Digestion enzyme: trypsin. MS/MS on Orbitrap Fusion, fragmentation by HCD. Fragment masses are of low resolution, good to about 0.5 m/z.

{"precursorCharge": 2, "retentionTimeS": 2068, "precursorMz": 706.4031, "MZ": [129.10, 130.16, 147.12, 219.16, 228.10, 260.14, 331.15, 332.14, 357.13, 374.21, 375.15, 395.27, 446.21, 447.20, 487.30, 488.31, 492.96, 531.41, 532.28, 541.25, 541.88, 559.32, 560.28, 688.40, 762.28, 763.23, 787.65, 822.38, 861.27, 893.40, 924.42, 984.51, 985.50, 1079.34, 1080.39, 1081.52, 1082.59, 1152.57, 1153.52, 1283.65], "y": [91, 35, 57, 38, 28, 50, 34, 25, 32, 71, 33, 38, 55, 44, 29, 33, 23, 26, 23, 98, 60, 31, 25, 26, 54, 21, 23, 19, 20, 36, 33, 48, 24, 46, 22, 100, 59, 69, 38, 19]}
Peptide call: KMAPPQISAEVLK
Confidence: 0.99
Mods: none
Formula: C63H110N16O18S
Calculated monoisotopic mass: 1410.7905 Da
Mass error: +0.8 ppm
Share of listed intensity explained: 47%
Cleavages seen: 6 of 12
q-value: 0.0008
Observed mass: 1410.792 Da
Termini: one end was not made by the enzyme
Ions assigned: 129.10: y1-H2O; 147.12: y1; 260.14: y2 or b2; 331.15: b3; 488.31: y4; 492.96: y9²⁺; 541.25: y10²⁺ or y5-H2O; 559.32: y5; 924.42: b9; 984.51: y9; 985.50: y9 isotope; 1081.52: y10; 1082.59: y10 isotope; 1152.57: y11 or b11; 1283.65: y12